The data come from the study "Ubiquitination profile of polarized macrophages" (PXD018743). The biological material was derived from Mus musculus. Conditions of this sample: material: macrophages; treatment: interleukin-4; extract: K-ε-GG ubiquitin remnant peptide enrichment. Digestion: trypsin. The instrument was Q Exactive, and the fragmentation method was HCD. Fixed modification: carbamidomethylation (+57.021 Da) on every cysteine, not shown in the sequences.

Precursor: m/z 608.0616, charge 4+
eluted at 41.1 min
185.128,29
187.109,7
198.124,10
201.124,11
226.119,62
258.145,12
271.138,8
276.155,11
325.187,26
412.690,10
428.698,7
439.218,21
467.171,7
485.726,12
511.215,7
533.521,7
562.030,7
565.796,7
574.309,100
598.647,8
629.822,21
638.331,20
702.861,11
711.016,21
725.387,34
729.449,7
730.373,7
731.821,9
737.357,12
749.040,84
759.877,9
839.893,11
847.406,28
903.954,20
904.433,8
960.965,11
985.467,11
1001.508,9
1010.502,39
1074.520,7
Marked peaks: 276.155 -> y(2)+ | 439.218 -> y(3)+ | 574.309 -> y(9)++ | 638.331 -> y(10)++ | 702.861 -> y(11)++ | 759.877 -> y(12)++ | 839.893 -> y(13)++ | 960.965 -> y(14)++ | 1010.502 -> y(15)++ | 1074.520 -> y(16)++ | 749.040 -> y(17)+++ | 562.030 -> y(17)++++ | 185.128 -> b(2)+ | 258.145 -> y(2)-H2O+ | 565.796 -> y(9)-NH3++ | 629.822 -> y(10)-NH3++ | 1001.508 -> y(15)-H2O++ | 198.124 -> internal PQ-CO | 226.119 -> internal PQ | 325.187 -> internal PQV
Call: AIPQVK[GG]CNEQPNRVEIYEK
Match confidence: 99%
Next best: nothing close
Calculated mass: 2428.2169 Da | Precursor error: +0.2 ppm | Explained intensity: 68% | Measured neutral mass: 2428.217 Da